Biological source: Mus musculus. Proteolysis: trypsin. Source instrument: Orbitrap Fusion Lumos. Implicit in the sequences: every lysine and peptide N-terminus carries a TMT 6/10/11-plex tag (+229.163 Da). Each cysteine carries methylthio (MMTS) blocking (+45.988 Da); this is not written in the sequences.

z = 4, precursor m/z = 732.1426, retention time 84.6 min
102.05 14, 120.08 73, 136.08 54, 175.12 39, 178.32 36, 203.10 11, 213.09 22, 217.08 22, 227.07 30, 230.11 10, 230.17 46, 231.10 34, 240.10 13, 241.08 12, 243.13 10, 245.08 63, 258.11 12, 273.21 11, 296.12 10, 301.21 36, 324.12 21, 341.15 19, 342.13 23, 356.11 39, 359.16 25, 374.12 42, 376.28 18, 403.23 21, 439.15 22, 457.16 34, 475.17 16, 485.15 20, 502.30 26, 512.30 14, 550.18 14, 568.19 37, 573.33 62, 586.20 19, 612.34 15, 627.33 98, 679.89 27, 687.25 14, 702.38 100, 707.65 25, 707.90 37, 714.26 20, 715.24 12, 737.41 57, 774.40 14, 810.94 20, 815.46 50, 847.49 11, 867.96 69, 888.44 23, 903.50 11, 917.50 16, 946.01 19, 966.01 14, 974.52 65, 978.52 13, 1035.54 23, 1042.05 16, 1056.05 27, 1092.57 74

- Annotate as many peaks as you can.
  {"120.08": "imm F", "136.08": "imm Y", "175.12": "y1", "230.17": "intact tag", "243.13": "internal-IQ[+0.9840]", "273.21": "a1", "301.21": "b1", "403.23": "y3", "502.30": "y4", "512.30": "b3", "573.33": "y5", "627.33": "b4", "679.89": "b8 2+", "702.38": "y6", "737.41": "b9 2+", "774.40": "b5", "810.94": "b10 2+", "815.46": "y7", "867.96": "b11 2+", "888.44": "b6", "917.50": "b12 2+", "946.01": "b13 2+", "966.01": "b14-NH3 2+", "974.52": "b14 2+", "978.52": "y8", "1035.54": "y9", "1056.05": "b15 2+", "1092.57": "y10"}

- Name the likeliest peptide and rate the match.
  * APNDFNLKDFNVGGYIQ[+0.9840]AVLDR [99%]